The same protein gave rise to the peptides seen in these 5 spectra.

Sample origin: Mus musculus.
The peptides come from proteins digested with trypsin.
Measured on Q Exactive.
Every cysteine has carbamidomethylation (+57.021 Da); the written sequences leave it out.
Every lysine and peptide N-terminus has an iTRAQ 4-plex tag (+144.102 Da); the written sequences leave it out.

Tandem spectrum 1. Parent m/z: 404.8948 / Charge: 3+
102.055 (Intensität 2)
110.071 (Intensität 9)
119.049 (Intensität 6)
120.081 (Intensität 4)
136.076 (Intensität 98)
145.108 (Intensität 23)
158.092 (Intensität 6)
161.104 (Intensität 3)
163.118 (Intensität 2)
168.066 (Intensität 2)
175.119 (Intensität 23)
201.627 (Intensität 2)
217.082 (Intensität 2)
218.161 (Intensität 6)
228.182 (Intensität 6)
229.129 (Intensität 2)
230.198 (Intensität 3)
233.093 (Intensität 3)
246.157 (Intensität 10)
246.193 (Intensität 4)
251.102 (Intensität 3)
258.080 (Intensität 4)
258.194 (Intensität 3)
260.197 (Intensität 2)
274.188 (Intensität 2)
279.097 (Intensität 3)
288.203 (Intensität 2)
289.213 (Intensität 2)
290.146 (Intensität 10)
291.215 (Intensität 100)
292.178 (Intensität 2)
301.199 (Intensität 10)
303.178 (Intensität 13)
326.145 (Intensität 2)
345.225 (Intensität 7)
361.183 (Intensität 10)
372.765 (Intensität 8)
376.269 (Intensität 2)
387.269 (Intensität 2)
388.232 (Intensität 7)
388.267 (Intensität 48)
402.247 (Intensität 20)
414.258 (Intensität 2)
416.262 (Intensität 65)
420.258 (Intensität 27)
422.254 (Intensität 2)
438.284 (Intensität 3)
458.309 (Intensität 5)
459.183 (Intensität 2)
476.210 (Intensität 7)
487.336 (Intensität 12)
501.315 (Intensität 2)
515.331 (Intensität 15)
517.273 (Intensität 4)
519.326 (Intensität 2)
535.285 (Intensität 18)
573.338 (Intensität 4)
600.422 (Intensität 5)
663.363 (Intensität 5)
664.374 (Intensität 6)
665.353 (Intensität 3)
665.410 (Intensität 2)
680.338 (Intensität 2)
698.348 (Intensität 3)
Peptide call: TGLVYDEK
Estimated probability: 99%
Fragment assignments:
102.055 (Intensität 2) imm. E
110.071 (Intensität 9) none
119.049 (Intensität 6) none
120.081 (Intensität 4) none
136.076 (Intensität 98) imm. Y
145.108 (Intensität 23) intact tag
158.092 (Intensität 6) none
161.104 (Intensität 3) none
163.118 (Intensität 2) none
168.066 (Intensität 2) none
175.119 (Intensität 23) none
201.627 (Intensität 2) y2-H2O++
217.082 (Intensität 2) none
218.161 (Intensität 6) a1
228.182 (Intensität 6) none
229.129 (Intensität 2) none
230.198 (Intensität 3) none
233.093 (Intensität 3) none
246.157 (Intensität 10) b1
246.193 (Intensität 4) none
251.102 (Intensität 3) internal YD-CO
258.080 (Intensität 4) none
258.194 (Intensität 3) none
260.197 (Intensität 2) none
274.188 (Intensität 2) y1-NH3
279.097 (Intensität 3) internal YD
288.203 (Intensität 2) none
289.213 (Intensität 2) none
290.146 (Intensität 10) none
291.215 (Intensität 100) y1
292.178 (Intensität 2) none
301.199 (Intensität 10) none
303.178 (Intensität 13) b2
326.145 (Intensität 2) none
345.225 (Intensität 7) none
361.183 (Intensität 10) none
372.765 (Intensität 8) none
376.269 (Intensität 2) none
387.269 (Intensität 2) none
388.232 (Intensität 7) none
388.267 (Intensität 48) a3
402.247 (Intensität 20) y2-H2O
414.258 (Intensität 2) none
416.262 (Intensität 65) b3
420.258 (Intensität 27) y2
422.254 (Intensität 2) none
438.284 (Intensität 3) none
458.309 (Intensität 5) none
459.183 (Intensität 2) none
476.210 (Intensität 7) none
487.336 (Intensität 12) a4
501.315 (Intensität 2) none
515.331 (Intensität 15) b4
517.273 (Intensität 4) y3-H2O
519.326 (Intensität 2) none
535.285 (Intensität 18) y3
573.338 (Intensität 4) none
600.422 (Intensität 5) none
663.363 (Intensität 5) none
664.374 (Intensität 6) none
665.353 (Intensität 3) none
665.410 (Intensität 2) none
680.338 (Intensität 2) y4-H2O
698.348 (Intensität 3) y4

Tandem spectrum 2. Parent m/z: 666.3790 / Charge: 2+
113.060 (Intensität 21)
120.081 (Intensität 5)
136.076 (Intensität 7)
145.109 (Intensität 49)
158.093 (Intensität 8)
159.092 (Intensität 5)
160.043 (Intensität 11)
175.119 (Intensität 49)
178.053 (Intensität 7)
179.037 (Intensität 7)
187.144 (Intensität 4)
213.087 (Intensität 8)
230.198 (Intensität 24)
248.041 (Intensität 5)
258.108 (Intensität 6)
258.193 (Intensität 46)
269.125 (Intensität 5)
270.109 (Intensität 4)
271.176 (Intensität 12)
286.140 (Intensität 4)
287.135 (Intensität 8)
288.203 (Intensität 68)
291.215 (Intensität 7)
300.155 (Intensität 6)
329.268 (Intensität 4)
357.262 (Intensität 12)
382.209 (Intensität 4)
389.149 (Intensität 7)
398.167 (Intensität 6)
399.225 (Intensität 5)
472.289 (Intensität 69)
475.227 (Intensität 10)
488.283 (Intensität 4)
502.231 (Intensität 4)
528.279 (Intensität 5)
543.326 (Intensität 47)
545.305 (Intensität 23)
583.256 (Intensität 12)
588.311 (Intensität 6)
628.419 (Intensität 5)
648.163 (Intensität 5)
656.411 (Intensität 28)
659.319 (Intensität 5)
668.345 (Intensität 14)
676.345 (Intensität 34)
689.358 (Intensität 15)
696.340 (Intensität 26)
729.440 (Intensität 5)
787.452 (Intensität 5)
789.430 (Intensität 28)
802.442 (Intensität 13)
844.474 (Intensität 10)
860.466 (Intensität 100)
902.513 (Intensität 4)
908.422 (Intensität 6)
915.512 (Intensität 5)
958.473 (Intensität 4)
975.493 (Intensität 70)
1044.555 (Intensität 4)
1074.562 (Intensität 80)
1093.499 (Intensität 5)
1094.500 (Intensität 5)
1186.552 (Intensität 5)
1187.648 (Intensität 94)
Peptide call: LVDALMGAEIR
Estimated probability: 99%
Fragment assignments:
113.060 (Intensität 21) none
120.081 (Intensität 5) none
136.076 (Intensität 7) none
145.109 (Intensität 49) intact tag
158.093 (Intensität 8) y1-NH3
159.092 (Intensität 5) none
160.043 (Intensität 11) none
175.119 (Intensität 49) y1
178.053 (Intensität 7) none
179.037 (Intensität 7) none
187.144 (Intensität 4) none
213.087 (Intensität 8) none
230.198 (Intensität 24) a1
248.041 (Intensität 5) none
258.108 (Intensität 6) internal GAE
258.193 (Intensität 46) b1
269.125 (Intensität 5) none
270.109 (Intensität 4) none
271.176 (Intensität 12) y2-NH3
286.140 (Intensität 4) internal VDA
287.135 (Intensität 8) none
288.203 (Intensität 68) y2
291.215 (Intensität 7) none
300.155 (Intensität 6) internal DAL
329.268 (Intensität 4) a2
357.262 (Intensität 12) b2
382.209 (Intensität 4) none
389.149 (Intensität 7) internal MGAE
398.167 (Intensität 6) none
399.225 (Intensität 5) internal VDAL
472.289 (Intensität 69) b3
475.227 (Intensität 10) none
488.283 (Intensität 4) y4
502.231 (Intensität 4) none
528.279 (Intensität 5) y5-NH3
543.326 (Intensität 47) b4
545.305 (Intensität 23) y5
583.256 (Intensität 12) none
588.311 (Intensität 6) none
628.419 (Intensität 5) a5
648.163 (Intensität 5) none
656.411 (Intensität 28) b5
659.319 (Intensität 5) y6-NH3
668.345 (Intensität 14) none
676.345 (Intensität 34) y6
689.358 (Intensität 15) none
696.340 (Intensität 26) none
729.440 (Intensität 5) none
787.452 (Intensität 5) b6
789.430 (Intensität 28) y7
802.442 (Intensität 13) none
844.474 (Intensität 10) b7
860.466 (Intensität 100) y8
902.513 (Intensität 4) none
908.422 (Intensität 6) none
915.512 (Intensität 5) b8
958.473 (Intensität 4) y9-NH3
975.493 (Intensität 70) y9
1044.555 (Intensität 4) b9
1074.562 (Intensität 80) y10
1093.499 (Intensität 5) none
1094.500 (Intensität 5) none
1186.552 (Intensität 5) none
1187.648 (Intensität 94) none

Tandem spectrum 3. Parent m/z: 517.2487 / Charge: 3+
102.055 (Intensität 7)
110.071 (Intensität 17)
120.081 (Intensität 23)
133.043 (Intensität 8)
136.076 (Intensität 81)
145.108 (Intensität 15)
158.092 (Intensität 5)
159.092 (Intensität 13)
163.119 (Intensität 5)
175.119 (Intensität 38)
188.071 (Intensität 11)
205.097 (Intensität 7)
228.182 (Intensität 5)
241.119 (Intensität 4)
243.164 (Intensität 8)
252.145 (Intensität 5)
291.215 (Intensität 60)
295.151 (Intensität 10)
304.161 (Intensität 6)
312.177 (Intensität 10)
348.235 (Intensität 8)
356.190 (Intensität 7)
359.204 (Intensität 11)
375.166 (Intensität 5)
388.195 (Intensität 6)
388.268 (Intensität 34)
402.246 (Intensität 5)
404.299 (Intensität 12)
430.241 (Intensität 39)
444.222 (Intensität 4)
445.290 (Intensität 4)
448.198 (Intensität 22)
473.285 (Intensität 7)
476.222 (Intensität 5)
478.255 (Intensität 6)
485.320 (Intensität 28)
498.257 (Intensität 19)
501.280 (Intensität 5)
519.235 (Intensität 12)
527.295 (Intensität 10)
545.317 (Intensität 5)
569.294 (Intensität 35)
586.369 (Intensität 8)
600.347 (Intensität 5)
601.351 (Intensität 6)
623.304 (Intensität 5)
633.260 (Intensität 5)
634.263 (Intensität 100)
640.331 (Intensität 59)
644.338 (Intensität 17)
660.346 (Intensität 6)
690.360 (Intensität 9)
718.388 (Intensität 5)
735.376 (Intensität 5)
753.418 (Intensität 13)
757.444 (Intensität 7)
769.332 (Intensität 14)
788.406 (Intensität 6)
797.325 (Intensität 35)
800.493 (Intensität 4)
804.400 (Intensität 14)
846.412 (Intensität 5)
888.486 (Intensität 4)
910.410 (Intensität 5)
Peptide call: MGDADYLAAWHR
Estimated probability: 99%
Fragment assignments:
102.055 (Intensität 7) none
110.071 (Intensität 17) imm. H
120.081 (Intensität 23) none
133.043 (Intensität 8) none
136.076 (Intensität 81) imm. Y
145.108 (Intensität 15) intact tag
158.092 (Intensität 5) y1-NH3
159.092 (Intensität 13) imm. W
163.119 (Intensität 5) none
175.119 (Intensität 38) y1
188.071 (Intensität 11) none
205.097 (Intensität 7) none
228.182 (Intensität 5) none
241.119 (Intensität 4) y3-NH3++
243.164 (Intensität 8) none
252.145 (Intensität 5) none
291.215 (Intensität 60) none
295.151 (Intensität 10) y2-NH3
304.161 (Intensität 6) none
312.177 (Intensität 10) y2
348.235 (Intensität 8) none
356.190 (Intensität 7) none
359.204 (Intensität 11) none
375.166 (Intensität 5) none
388.195 (Intensität 6) none
388.268 (Intensität 34) none
402.246 (Intensität 5) none
404.299 (Intensität 12) none
430.241 (Intensität 39) none
444.222 (Intensität 4) none
445.290 (Intensität 4) none
448.198 (Intensität 22) b3
473.285 (Intensität 7) none
476.222 (Intensität 5) none
478.255 (Intensität 6) none
485.320 (Intensität 28) none
498.257 (Intensität 19) y3
501.280 (Intensität 5) none
519.235 (Intensität 12) b4
527.295 (Intensität 10) none
545.317 (Intensität 5) none
569.294 (Intensität 35) y4
586.369 (Intensität 8) none
600.347 (Intensität 5) none
601.351 (Intensität 6) none
623.304 (Intensität 5) y5-NH3
633.260 (Intensität 5) none
634.263 (Intensität 100) b5
640.331 (Intensität 59) y5
644.338 (Intensität 17) none
660.346 (Intensität 6) none
690.360 (Intensität 9) none
718.388 (Intensität 5) none
735.376 (Intensität 5) none
753.418 (Intensität 13) y6
757.444 (Intensität 7) none
769.332 (Intensität 14) a6
788.406 (Intensität 6) none
797.325 (Intensität 35) b6
800.493 (Intensität 4) none
804.400 (Intensität 14) none
846.412 (Intensität 5) none
888.486 (Intensität 4) none
910.410 (Intensität 5) b7

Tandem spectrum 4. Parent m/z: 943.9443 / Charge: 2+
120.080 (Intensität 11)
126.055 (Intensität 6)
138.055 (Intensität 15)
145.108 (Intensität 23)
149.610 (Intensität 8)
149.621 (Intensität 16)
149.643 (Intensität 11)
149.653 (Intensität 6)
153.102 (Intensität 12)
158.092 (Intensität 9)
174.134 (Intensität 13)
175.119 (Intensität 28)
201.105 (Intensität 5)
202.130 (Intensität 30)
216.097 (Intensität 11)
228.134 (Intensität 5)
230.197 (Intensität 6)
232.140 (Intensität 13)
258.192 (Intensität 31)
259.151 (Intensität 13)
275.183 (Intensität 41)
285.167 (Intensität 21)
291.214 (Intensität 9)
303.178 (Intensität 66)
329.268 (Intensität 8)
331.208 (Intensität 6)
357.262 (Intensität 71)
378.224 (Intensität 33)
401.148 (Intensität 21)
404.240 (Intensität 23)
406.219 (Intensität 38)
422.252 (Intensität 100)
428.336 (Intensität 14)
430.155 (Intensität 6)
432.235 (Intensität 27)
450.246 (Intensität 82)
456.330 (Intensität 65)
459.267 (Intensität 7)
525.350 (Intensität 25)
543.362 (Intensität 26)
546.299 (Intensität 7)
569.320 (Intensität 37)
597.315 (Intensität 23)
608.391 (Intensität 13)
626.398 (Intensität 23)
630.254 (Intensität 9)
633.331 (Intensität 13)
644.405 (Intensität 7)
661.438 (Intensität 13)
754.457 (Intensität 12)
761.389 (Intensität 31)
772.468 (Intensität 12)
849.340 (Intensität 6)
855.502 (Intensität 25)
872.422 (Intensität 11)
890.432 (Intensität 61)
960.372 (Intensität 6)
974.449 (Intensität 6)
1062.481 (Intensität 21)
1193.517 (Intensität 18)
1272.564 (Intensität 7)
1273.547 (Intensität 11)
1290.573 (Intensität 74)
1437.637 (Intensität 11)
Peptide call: GTFFPMGDEGASSQVGR
Estimated probability: 99%
Fragment assignments:
120.080 (Intensität 11) imm. F
126.055 (Intensität 6) none
138.055 (Intensität 15) none
145.108 (Intensität 23) intact tag
149.610 (Intensität 8) none
149.621 (Intensität 16) none
149.643 (Intensität 11) none
149.653 (Intensität 6) none
153.102 (Intensität 12) none
158.092 (Intensität 9) y1-NH3
174.134 (Intensität 13) a1
175.119 (Intensität 28) y1
201.105 (Intensität 5) none
202.130 (Intensität 30) b1
216.097 (Intensität 11) internal SQ
228.134 (Intensität 5) internal QV
230.197 (Intensität 6) none
232.140 (Intensität 13) y2
258.192 (Intensität 31) none
259.151 (Intensität 13) none
275.183 (Intensität 41) a2
285.167 (Intensität 21) b2-H2O
291.214 (Intensität 9) none
303.178 (Intensität 66) b2
329.268 (Intensität 8) none
331.208 (Intensität 6) y3
357.262 (Intensität 71) none
378.224 (Intensität 33) none
401.148 (Intensität 21) internal PMGD
404.240 (Intensität 23) none
406.219 (Intensität 38) none
422.252 (Intensität 100) a3
428.336 (Intensität 14) none
430.155 (Intensität 6) none
432.235 (Intensität 27) b3-H2O
450.246 (Intensität 82) b3
456.330 (Intensität 65) none
459.267 (Intensität 7) y4
525.350 (Intensität 25) none
543.362 (Intensität 26) none
546.299 (Intensität 7) y5
569.320 (Intensität 37) a4
597.315 (Intensität 23) b4
608.391 (Intensität 13) none
626.398 (Intensität 23) none
630.254 (Intensität 9) none
633.331 (Intensität 13) y6
644.405 (Intensität 7) none
661.438 (Intensität 13) none
754.457 (Intensität 12) none
761.389 (Intensität 31) y8
772.468 (Intensität 12) none
849.340 (Intensität 6) none
855.502 (Intensität 25) none
872.422 (Intensität 11) y9-H2O
890.432 (Intensität 61) y9
960.372 (Intensität 6) none
974.449 (Intensität 6) none
1062.481 (Intensität 21) y11
1193.517 (Intensität 18) y12
1272.564 (Intensität 7) y13-H2O
1273.547 (Intensität 11) y13-NH3
1290.573 (Intensität 74) y13
1437.637 (Intensität 11) y14

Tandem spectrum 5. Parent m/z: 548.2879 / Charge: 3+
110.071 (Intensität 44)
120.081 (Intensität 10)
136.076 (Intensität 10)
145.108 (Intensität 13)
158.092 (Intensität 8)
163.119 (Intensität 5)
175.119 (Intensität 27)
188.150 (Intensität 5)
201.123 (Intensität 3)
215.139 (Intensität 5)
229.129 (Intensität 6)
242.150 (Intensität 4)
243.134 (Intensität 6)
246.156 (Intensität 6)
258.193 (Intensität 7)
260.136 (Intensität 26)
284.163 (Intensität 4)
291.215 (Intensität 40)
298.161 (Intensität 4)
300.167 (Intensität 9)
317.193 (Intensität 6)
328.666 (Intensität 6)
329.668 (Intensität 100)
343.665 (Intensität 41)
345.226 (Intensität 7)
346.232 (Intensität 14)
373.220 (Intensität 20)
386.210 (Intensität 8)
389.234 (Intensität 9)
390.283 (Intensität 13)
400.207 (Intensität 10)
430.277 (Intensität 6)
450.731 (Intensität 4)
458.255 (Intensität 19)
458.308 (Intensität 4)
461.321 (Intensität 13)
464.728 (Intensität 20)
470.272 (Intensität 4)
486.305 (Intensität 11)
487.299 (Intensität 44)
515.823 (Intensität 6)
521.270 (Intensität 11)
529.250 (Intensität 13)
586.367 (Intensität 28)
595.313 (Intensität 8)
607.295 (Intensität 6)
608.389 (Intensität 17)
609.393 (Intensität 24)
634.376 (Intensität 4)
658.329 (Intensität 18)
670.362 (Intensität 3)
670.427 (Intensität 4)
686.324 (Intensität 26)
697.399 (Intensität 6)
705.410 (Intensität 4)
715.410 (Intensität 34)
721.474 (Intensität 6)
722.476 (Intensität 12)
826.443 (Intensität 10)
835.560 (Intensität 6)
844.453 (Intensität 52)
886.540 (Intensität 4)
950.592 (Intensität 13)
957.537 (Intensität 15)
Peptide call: IMCHLEEVGLAAR
Estimated probability: 99%
Fragment assignments:
110.071 (Intensität 44) imm. H
120.081 (Intensität 10) none
136.076 (Intensität 10) none
145.108 (Intensität 13) intact tag
158.092 (Intensität 8) y1-NH3
163.119 (Intensität 5) none
175.119 (Intensität 27) y1
188.150 (Intensität 5) none
201.123 (Intensität 3) none
215.139 (Intensität 5) internal LE-CO
229.129 (Intensität 6) y2-NH3
242.150 (Intensität 4) internal GLA
243.134 (Intensität 6) internal LE
246.156 (Intensität 6) y2
258.193 (Intensität 7) b1
260.136 (Intensität 26) none
284.163 (Intensität 4) none
291.215 (Intensität 40) none
298.161 (Intensität 4) none
300.167 (Intensität 9) y3-NH3
317.193 (Intensität 6) y3
328.666 (Intensität 6) none
329.668 (Intensität 100) none
343.665 (Intensität 41) b4++
345.226 (Intensität 7) none
346.232 (Intensität 14) none
373.220 (Intensität 20) none
386.210 (Intensität 8) none
389.234 (Intensität 9) b2
390.283 (Intensität 13) none
400.207 (Intensität 10) b5++
430.277 (Intensität 6) y4
450.731 (Intensität 4) none
458.255 (Intensität 19) none
458.308 (Intensität 4) none
461.321 (Intensität 13) none
464.728 (Intensität 20) b6++
470.272 (Intensität 4) y5-NH3
486.305 (Intensität 11) none
487.299 (Intensität 44) y5
515.823 (Intensität 6) none
521.270 (Intensität 11) a3
529.250 (Intensität 13) b7++
586.367 (Intensität 28) y6
595.313 (Intensität 8) none
607.295 (Intensität 6) b9++
608.389 (Intensität 17) none
609.393 (Intensität 24) none
634.376 (Intensität 4) none
658.329 (Intensität 18) a4
670.362 (Intensität 3) none
670.427 (Intensität 4) none
686.324 (Intensität 26) b4
697.399 (Intensität 6) y7-H2O
705.410 (Intensität 4) none
715.410 (Intensität 34) y7
721.474 (Intensität 6) none
722.476 (Intensität 12) none
826.443 (Intensität 10) y8-H2O
835.560 (Intensität 6) none
844.453 (Intensität 52) y8
886.540 (Intensität 4) none
950.592 (Intensität 13) none
957.537 (Intensität 15) y9

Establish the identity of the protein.
Protein deacetylase HDAC6 (Hdac6, Q9Z2V5).

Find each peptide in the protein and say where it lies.
LVDALMGAEIR (193-203), TGLVYDEK (480-487), IMCHLEEVGLAAR (509-521), GTFFPMGDEGASSQVGR (676-692), MGDADYLAAWHR (709-720).

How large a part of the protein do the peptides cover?
61 of 1149 residues (5%).